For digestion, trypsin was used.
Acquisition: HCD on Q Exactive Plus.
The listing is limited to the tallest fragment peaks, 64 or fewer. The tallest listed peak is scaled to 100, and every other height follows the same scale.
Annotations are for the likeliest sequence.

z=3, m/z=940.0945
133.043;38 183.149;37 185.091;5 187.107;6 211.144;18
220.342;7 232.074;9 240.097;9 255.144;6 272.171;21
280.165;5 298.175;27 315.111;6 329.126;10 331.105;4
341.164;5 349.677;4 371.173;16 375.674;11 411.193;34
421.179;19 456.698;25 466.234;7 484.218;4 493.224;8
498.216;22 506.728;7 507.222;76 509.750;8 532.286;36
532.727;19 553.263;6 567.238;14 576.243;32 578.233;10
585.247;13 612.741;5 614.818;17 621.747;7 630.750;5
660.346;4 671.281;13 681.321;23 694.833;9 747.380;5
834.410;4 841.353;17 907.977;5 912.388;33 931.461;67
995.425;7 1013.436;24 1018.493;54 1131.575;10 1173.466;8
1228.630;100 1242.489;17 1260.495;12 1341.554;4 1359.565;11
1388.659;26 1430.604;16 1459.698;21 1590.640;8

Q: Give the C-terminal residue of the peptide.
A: R (arginine).

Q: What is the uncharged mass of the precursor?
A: 2817.262 Da. Working: subtract the proton mass 1.00728 from the m/z, then multiply by 3.

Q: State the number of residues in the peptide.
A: It contains 22 residues.

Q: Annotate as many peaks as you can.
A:
272.17 → y2 +PR
532.29 → y4 +PY
660.35 → y5 +Q
747.38 → y6 +S
834.41 → y7 +S
931.46 → y8 +P
466.23 → y8^2+
1018.49 → y9 +S
509.75 → y9^2+
1131.58 → y10 +I
1228.63 → y11 +P
614.82 → y11^2+
1388.66 → y12 +C(cam)
694.83 → y12^2+
1459.70 → y13 +A
553.26 → b2 +(tmt)-C(cam)Y
681.32 → b3 +Q
841.35 → b4 +C(cam)
912.39 → b5 +A
1013.44 → b6 +T
1173.47 → b7 +C(cam)
1260.50 → b8 +S
1359.57 → b9 +V
1430.60 → b10 +A
1590.64 → b11 +C(cam)
255.14 → y2-NH3
995.43 → b6-H2O
1242.49 → b8-H2O
1341.55 → b9-H2O
183.15 → PI-CO internal
185.09 → SP internal
187.11 → SV internal
211.14 → PI internal
232.07 → C(cam)A internal
280.17 → PIS-H2O internal
298.18 → PIS internal
329.13 → AC(cam)P internal
371.17 → C(cam)PI internal
133.04 → Imm-C(cam)

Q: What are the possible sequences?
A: (tmt)-C(cam)YQC(cam)ATC(cam)SVAC(cam)PISPSSQPYPR - high

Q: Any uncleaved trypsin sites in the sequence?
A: None present.

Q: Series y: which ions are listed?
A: y2, y4, y5, y6, y7, y8, y9, y10, y11, y12 and y13.